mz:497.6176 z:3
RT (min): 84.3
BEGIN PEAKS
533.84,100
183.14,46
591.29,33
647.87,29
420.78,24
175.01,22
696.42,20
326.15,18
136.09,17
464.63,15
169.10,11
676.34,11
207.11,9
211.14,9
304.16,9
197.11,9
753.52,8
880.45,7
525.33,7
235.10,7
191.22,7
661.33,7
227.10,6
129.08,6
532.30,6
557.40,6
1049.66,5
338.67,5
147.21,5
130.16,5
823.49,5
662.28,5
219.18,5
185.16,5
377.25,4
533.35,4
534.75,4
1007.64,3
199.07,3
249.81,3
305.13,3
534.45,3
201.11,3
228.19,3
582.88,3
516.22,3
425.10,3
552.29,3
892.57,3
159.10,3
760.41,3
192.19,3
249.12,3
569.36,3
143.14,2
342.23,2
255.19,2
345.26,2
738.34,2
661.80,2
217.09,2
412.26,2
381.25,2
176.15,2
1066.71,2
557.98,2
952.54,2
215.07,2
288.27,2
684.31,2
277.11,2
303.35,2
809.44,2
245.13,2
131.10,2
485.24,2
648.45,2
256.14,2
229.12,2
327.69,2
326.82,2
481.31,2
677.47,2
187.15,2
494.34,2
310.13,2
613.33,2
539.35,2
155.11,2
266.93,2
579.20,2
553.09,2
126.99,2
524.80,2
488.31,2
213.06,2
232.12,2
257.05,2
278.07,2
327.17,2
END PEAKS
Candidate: VPIDPEWRPILR
Posterior probability: 99%
Chemical formula: C70H111N19O17; Calculated mass: 1489.8405 Da; Error: -6.4 ppm; Intensity explained: 46%; Bond coverage: 8 of 11; Organism: Prymnesium parvum; Measured neutral mass: 1489.831 Da; Order not shown by the fragments: W7-I10
Peak labels: 175.01 = y1, 288.27 = y2, 420.78 = y6^2, 485.24 = y7^2, 1066.71 = y8, 533.84 = y8^2, 591.29 = y9^2, 647.87 = y10^2, 696.42 = y11^2, 464.63 = y11^3, 197.11 = b2, 425.10 = b4, 326.15 = b6^2, 169.10 = a2, 159.10 = imm(W)

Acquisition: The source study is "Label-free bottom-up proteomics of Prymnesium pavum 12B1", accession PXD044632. This one is from Prymnesium parvum. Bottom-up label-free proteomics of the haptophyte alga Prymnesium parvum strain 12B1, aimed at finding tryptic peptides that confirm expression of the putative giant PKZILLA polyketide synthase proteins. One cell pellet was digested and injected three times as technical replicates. Protease: trypsin. Instrument: Orbitrap Fusion, HCD. Low-resolution MS/MS; allow 0.5 m/z on fragment masses.